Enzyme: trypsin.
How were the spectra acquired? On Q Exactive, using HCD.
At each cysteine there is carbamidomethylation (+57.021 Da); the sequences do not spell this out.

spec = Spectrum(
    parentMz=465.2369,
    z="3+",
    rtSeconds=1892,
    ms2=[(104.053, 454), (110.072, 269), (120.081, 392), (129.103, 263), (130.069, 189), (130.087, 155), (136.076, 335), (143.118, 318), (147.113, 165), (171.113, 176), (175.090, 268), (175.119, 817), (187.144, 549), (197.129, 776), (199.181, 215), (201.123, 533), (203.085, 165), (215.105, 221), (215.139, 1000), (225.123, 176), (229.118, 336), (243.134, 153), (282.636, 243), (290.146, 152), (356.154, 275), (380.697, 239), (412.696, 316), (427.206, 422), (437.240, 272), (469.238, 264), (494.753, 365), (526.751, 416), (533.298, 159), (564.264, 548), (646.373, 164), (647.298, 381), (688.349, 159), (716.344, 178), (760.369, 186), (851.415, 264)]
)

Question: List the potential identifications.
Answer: {"ELVDLLM(+15.99)HHDR": "near certain"}

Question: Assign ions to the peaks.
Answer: {"175.119": "y1", "290.146": "y2", "427.206": "y3", "564.264": "y4", "282.636": "y4^2", "356.154": "y5^2", "412.696": "y6^2", "469.238": "y7^2", "526.751": "y8^2", "243.134": "b2", "647.298": "y5-64", "380.697": "y6-64^2", "437.240": "y7-64^2", "494.753": "y8-64^2", "225.123": "b2-18", "215.139": "a2", "201.123": "int. DL-28", "215.105": "int. VD", "229.118": "int. DL", "104.053": "Imm-M", "110.072": "Imm-H"}

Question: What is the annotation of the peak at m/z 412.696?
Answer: The peak at m/z 412.696 is the ion y6^2, which here means the last 6 residues (LMHHDR), charge 2+.

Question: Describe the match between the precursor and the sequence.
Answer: The error is +4.9 ppm, given a calculated m/z of 465.2346.

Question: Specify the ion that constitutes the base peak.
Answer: Peak m/z 215.139 -> a2: the first 2 residues (EL), charge 1+, minus CO.

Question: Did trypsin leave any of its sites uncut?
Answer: Missed sites: 0.